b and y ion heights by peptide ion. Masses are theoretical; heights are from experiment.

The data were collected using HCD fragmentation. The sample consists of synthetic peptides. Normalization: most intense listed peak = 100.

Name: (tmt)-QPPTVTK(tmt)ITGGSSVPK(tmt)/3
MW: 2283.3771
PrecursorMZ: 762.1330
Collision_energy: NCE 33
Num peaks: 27
358.229 100 b1
376.276 7 y1
455.282 4 b2
473.328 55 y2
572.397 4 y3
605.882 8 b7++
653.382 2 b4
659.429 3 y4
662.424 12 b8++
712.948 8 b9++
716.450 4 y10++
741.458 6 b10++
746.461 3 y5
752.450 3 b5
766.974 8 y11++
769.969 3 b11++
803.482 4 y6
813.485 3 b12++
816.508 3 y12++
857.001 7 b13++
860.504 7 y7
867.032 2 y13++
906.535 9 b14++
915.559 9 y14++
961.552 8 y8
964.085 76 y15++
1074.636 4 y9

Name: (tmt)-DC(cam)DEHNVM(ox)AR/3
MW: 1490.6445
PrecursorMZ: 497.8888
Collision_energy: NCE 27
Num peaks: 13
175.119 8 y1
345.197 15 b1
372.185 30 y6++
393.191 11 y3
436.706 71 y7++
443.682 50 b5++
500.703 44 b6++
550.237 9 b7++
574.235 6 y9++
606.303 50 y5
620.255 100 b3
623.755 9 b8++
749.297 42 b4

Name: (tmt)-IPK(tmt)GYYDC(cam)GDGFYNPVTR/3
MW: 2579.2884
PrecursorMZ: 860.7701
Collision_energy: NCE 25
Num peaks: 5
343.254 33 b1
648.374 67 b7++
814.413 100 b10++
953.484 67 y8
1119.528 67 y17++

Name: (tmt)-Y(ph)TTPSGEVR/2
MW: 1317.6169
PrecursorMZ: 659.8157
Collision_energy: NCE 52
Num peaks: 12
175.119 100 y1
274.187 69 y2
403.230 2 y3
460.251 6 y4
473.200 38 b1
574.248 23 b2
644.336 15 y6
675.295 20 b3
745.384 3 y7
846.432 2 y8
859.380 1 b5
916.401 1 b6

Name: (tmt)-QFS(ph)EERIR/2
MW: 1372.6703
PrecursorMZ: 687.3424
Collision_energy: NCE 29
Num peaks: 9
175.119 70 y1
288.203 31 y2
358.229 100 b1
444.304 49 y3
505.297 84 b2
573.347 67 y4
702.389 21 y5
930.381 5 b5
1016.456 6 y7